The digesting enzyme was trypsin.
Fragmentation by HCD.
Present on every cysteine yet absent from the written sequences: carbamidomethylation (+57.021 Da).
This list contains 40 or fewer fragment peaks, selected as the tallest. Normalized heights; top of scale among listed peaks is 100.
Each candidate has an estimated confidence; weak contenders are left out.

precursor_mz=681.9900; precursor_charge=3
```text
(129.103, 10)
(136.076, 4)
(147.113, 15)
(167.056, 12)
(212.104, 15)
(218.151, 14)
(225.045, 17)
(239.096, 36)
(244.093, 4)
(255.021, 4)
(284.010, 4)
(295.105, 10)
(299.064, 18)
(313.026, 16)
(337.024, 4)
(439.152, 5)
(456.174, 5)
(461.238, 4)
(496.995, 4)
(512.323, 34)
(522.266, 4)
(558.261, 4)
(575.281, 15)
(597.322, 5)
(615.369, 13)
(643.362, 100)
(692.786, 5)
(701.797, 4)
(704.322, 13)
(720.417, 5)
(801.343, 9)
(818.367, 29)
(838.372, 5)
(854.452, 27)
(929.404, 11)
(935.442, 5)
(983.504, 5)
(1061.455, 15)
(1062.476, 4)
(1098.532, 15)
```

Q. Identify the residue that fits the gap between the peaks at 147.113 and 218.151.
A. gap=71.038; residue=alanine (A); residue mass=71.037

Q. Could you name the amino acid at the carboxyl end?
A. K, that is, lysine.

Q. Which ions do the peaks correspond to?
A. y1 (147.113) | y2 (218.151) | y4 (461.238) | y5 (575.281) | y6 (704.322) | y7 (818.367) | y9 (1061.455) | b4 (512.323) | b5 (643.362) | b7 (854.452) | b8 (983.504) | b9 (1098.532) | y1-H2O (129.103) | y7-NH3 (801.343) | y8-NH3 (929.404) | y12-NH3++ (692.786) | a5 (615.369) | internal PN (212.104) | internal NE (244.093) | internal PNED (456.174)

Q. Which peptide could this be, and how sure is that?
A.
1) LRLEMPNEDQNENNEAK - 99%

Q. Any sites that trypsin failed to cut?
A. Yes; the enzyme missed 1, after R2.

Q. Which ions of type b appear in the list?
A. b4, b5, b7, b8 and b9.

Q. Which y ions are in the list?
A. y1, y2, y4, y5, y6, y7 and y9.